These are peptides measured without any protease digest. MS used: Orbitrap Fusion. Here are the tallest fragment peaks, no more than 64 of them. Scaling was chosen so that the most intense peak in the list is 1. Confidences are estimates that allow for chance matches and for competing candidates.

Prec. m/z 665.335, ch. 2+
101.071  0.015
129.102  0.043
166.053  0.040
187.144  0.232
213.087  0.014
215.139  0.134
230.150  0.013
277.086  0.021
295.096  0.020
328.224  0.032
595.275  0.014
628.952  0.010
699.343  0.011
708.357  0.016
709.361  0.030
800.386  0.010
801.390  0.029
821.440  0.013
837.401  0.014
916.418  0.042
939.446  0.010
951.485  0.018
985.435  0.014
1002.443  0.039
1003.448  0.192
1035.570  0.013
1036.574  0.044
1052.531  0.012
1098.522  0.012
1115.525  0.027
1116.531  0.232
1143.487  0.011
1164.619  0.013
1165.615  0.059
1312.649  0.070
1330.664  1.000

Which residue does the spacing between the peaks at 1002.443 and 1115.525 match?
Observed difference: 113.082. Matching residue: leucine or isoleucine (L/I). Residue mass: 113.084.

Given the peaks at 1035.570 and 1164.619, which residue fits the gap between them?
Taking the difference yields 129.049, in agreement with glutamate (E), residue mass 129.043.

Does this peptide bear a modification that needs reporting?
The answer is yes: oxidation on M11.

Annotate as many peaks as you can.
a2	187.144
b2	215.139
y1	166.053
y8	1002.443
b3	328.224
y9	1115.525
y2-H2O	277.086
y2	295.096
b10	1164.619
b9	1035.570
y5	699.343
y6	800.386

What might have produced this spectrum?
TLLSDTKYLEM[Oxidation] 0.99

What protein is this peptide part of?
Importin-7 (IPO7, O95373), residues 707 to 717.

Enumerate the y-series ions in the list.
y1, y2, y5, y6, y8 and y9.

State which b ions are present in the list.
b2, b3, b9 and b10.